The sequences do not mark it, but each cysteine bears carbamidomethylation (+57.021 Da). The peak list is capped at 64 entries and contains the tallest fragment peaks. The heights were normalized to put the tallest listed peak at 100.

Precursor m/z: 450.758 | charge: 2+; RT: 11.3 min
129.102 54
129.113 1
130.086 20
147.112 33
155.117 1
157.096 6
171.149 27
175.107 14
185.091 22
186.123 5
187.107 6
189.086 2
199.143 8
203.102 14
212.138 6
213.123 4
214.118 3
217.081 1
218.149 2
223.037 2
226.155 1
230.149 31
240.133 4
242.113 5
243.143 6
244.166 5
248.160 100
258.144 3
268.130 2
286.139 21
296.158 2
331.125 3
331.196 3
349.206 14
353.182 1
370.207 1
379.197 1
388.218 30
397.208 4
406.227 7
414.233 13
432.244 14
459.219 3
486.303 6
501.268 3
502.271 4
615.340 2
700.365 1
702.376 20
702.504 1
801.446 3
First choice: VVSEGGKPK
ID confidence: 99%
Modified residues: none
Monoisotopic mass: 899.5076 Da
Bonds covered: 6 of 8
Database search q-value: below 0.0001
Observed mass: 899.501 Da
Fragment annotation:
y1-H2O: 129.102
y1: 147.112
a2: 171.149
y1-NH3: 130.086
y7: 702.376
b2: 199.143
y5: 486.303
int GGK: 243.143
y2: 244.166
b4-H2O: 397.208
int SEGG: 331.125
y8: 801.446
y6: 615.340
y2-H2O: 226.155

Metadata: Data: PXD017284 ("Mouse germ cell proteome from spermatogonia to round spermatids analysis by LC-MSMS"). The sample is from Mus musculus. Recorded for this sample: material: male germ cells; fraction: fraction 1. For digestion, trypsin was used. Instrument: Q Exactive HF, HCD.